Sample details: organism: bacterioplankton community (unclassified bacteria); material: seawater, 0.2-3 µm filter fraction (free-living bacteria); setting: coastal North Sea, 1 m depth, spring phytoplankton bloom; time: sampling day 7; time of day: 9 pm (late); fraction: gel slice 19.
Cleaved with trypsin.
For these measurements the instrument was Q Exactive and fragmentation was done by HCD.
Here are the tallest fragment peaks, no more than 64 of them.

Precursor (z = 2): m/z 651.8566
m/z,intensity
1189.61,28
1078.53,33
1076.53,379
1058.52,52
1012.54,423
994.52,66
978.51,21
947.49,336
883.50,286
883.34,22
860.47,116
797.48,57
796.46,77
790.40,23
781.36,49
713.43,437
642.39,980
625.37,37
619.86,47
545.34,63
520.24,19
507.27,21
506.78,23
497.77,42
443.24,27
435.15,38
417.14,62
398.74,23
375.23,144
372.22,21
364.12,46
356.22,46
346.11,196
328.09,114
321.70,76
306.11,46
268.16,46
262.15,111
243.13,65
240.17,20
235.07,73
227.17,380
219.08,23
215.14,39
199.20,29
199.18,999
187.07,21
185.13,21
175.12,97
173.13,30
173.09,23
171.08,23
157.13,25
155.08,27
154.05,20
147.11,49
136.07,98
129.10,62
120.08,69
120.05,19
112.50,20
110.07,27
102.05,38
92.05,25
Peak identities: none
Interpretation: none found